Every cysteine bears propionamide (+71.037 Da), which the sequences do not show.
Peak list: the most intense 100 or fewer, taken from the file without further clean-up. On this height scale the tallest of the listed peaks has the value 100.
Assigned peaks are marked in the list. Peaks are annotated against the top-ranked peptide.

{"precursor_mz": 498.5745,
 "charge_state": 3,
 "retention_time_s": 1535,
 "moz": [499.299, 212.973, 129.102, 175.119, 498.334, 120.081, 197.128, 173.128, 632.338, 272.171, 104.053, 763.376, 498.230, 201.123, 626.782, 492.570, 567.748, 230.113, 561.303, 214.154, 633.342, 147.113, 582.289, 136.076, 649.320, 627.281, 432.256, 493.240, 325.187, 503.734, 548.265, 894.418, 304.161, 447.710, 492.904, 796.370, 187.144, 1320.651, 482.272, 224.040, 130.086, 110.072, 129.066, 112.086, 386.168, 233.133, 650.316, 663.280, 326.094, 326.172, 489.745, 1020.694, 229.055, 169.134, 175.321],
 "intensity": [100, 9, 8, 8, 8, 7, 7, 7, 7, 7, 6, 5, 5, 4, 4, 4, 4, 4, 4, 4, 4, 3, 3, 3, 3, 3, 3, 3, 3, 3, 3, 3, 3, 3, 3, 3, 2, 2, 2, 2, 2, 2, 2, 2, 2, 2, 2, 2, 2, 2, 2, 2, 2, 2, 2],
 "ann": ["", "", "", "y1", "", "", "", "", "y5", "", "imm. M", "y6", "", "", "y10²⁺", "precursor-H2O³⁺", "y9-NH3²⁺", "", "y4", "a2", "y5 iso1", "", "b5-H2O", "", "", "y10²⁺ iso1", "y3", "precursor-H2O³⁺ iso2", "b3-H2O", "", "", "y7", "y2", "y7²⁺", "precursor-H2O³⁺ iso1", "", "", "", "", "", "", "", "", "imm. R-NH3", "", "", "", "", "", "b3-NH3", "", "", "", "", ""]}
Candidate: QLTQEMMAEKER (confidence 99%)
Monoisotopic mass: 1492.7014 Da; Precursor error: +0.2 ppm; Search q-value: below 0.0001; Source protein: Kinectin 1 (KTN1, A0AAA9SFW6); Protein's organism: Bos taurus

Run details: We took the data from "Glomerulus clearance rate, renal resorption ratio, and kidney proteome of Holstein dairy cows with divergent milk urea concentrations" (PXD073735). Species of origin: Bos taurus. Experimental condition: strain: German Holstein; material: kidney cortex and medulla; medium: total mixed ration, 15% crude protein. For digestion, trypsin was used. Note that the instrument was Q Exactive HF.